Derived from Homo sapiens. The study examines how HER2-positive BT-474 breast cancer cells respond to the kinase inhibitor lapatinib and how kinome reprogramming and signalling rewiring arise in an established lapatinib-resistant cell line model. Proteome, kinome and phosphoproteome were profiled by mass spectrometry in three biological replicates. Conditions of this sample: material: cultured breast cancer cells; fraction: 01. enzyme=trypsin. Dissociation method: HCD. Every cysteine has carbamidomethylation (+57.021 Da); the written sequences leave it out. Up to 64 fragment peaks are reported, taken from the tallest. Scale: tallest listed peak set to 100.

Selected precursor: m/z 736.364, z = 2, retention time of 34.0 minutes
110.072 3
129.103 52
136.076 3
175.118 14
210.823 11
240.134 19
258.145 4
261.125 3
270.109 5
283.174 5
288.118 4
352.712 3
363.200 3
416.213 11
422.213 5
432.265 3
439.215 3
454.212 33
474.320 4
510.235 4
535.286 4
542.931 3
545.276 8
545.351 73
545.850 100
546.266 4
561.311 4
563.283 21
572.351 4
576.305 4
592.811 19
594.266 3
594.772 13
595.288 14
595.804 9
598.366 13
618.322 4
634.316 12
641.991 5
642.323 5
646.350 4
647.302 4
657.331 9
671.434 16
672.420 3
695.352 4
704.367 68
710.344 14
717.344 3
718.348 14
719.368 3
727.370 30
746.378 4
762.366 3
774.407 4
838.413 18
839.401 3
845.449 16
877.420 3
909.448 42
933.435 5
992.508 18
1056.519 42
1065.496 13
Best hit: ASEKFAQTVM(+15.99)TSR
Probability correct: 99%
Calculated monoisotopic mass: 1470.7137 Da
Matched intensity: 42%
Protein: Interleukin-1 receptor-associated kinase 4 (IRAK4, Q9NWZ3)
Species: Homo sapiens
Residues whose order the peaks leave open: A1-S2, T8-V9, T11-S12
Fragment matches:
704.37 parent-CH4SO(2+)
909.45 y8
1056.52 y9
727.37 parent-H2O(2+)
563.28 b5
592.81 y10(2+)
838.41 y7
845.45 y8-CH4SO
175.12 y1
710.34 y6
634.32 b6
416.21 b4
657.33 y11(2+)
545.28 b5-H2O
270.11 b3-H2O
774.41 y7-CH4SO
535.29 a5
288.12 b3
546.27 b5-NH3
646.35 y6-CH4SO
510.24 y4
762.37 b7
363.20 y3